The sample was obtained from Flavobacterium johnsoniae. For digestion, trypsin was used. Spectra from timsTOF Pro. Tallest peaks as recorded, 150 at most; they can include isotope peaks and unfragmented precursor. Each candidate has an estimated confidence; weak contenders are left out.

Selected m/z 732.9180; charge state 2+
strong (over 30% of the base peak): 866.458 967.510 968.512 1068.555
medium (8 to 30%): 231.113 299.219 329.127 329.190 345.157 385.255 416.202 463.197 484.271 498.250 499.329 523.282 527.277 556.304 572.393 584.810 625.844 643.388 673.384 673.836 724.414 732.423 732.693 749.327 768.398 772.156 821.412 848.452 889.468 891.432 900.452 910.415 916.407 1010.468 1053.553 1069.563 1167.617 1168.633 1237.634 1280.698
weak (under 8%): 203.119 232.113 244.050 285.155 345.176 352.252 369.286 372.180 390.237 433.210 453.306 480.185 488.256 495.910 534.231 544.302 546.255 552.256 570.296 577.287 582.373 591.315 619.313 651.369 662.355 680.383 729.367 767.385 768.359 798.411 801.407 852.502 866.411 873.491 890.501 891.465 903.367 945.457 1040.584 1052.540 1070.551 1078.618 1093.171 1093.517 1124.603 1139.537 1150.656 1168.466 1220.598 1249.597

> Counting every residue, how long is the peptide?
14 residues.

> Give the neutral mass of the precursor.
1463.821 Da [(m/z − 1.00728) × 2].

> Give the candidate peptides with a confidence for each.
  IALVTTVDYVSVGK (0.99)

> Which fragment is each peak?
y4 = 390.237; precursor-NH3 2+ = 724.414; y7 = 767.385; y8-H2O = 848.452; y8 = 866.458; y9 = 967.510; y9 M+1 = 968.512; y10 = 1068.555; y10 M+1 = 1069.563; y11 = 1167.617; y12 = 1280.698

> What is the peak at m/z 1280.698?
The peak at m/z 1280.698 is the ion y12, which here means the last 12 residues (LVTTVDYVSVGK), charge 1+.